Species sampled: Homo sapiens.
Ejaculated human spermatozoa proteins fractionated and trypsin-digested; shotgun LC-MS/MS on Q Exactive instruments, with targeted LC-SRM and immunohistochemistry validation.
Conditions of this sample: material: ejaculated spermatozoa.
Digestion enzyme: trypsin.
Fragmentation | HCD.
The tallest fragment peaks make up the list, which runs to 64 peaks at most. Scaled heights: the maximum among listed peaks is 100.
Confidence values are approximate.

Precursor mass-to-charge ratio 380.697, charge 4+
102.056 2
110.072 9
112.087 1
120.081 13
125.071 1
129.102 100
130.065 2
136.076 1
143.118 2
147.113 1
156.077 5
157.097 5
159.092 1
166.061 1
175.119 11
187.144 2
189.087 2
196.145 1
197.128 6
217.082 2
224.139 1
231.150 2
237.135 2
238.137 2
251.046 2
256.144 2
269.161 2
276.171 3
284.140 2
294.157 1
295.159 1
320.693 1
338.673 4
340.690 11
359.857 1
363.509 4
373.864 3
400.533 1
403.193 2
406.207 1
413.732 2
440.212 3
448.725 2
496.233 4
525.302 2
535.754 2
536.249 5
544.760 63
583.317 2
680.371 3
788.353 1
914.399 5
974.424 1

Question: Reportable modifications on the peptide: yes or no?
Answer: No.

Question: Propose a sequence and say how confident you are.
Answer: GVFKPWEERTDR
How sure: 99%

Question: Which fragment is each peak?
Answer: [(102.056, "imm E"), (112.087, "imm R-NH3"), (120.081, "imm F"), (129.102, "a(2)"), (157.097, "b(2)"), (159.092, "imm W"), (175.119, "y(1)"), (189.087, "TD-CO internal"), (217.082, "TD internal"), (256.144, "PW-CO internal"), (276.171, "a(3)"), (284.140, "PW internal"), (338.673, "y(5)++"), (363.509, "y(8)+++"), (403.193, "y(6)++"), (406.207, "y(9)+++"), (496.233, "y(7)++"), (535.754, "y(8)-H2O++"), (536.249, "y(8)-NH3++"), (544.760, "y(8)++"), (788.353, "y(6)-NH3"), (974.424, "y(7)-NH3")]

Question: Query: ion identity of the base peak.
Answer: m/z 129.102 is identified as a(2), representing the first 2 residues (GV), charge 1+, minus CO.

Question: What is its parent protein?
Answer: PITH domain-containing protein 1 (PITHD1, Q9GZP4), residues 53 to 64.

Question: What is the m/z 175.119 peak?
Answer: The peak at m/z 175.119 is assigned to y(1), which represents the last residue (R), charge 1+.

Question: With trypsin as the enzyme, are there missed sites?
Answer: Count: 1. Location: after R9.